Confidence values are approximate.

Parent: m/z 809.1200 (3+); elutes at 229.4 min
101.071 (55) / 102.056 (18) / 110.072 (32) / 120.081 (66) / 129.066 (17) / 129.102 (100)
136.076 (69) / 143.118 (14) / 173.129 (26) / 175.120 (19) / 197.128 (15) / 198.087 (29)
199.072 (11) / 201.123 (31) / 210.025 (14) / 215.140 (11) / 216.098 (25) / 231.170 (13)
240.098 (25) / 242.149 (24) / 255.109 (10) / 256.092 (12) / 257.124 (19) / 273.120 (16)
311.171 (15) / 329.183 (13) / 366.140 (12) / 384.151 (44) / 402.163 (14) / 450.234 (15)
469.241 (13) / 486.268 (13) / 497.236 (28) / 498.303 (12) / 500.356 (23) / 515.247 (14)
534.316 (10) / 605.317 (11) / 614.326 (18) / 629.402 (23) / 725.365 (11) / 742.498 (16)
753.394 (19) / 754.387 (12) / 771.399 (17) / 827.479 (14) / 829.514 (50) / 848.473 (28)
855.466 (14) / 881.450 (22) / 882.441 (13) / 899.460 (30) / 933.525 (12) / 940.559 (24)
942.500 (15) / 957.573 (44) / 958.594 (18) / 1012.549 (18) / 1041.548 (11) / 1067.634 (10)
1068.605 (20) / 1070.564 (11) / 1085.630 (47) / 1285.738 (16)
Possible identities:
* EGSQLKQQIQSIQQSIERLLV | firm
Modified residues: none; Formula: C104H181N31O35; Mass error: +1.9 ppm; Share of listed intensity explained: 59%; Cleavages seen: 14 of 20; Protein's organism: Homo sapiens
Ion assignments: 101.071 (immonium Q), 102.056 (a1), 173.129 (SI-CO internal), 198.087 (SQ-H2O internal), 201.123 (SI internal), 216.098 (SQ internal), 231.170 (y2), 242.149 (QL internal), 255.109 (GSQ-H2O internal), 256.092 (b3-H2O), 257.124 (QQ internal), 273.120 (GSQ internal), 311.171 (SQL-H2O internal), 329.183 (SQL internal), 384.151 (b4-H2O), 402.163 (b4), 450.234 (b8^2), 486.268 (SIER internal), 497.236 (b5-H2O), 498.303 (QLKQ internal), 500.356 (y4), 515.247 (b5), 534.316 (y9-H2O^2), 605.317 (b11-H2O^2), 614.326 (b11^2), 629.402 (y5), 753.394 (b7-H2O), 771.399 (b7), 829.514 (y7), 881.450 (b8-H2O), 882.441 (b8-NH3), 899.460 (b8), 957.573 (y8), 1012.549 (b9), 1041.548 (b18^2), 1067.634 (y9-H2O), 1068.605 (y9-NH3), 1085.630 (y9), 1285.738 (y11)

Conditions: The sample was prepared from Homo sapiens. The sample: material: peripheral blood mononuclear cells; treatment: inflammatory stimulation plus dexamethasone; extract: nuclear proteins; method: Q Exactive LC-MS/MS. Fragment ions were generated by HCD.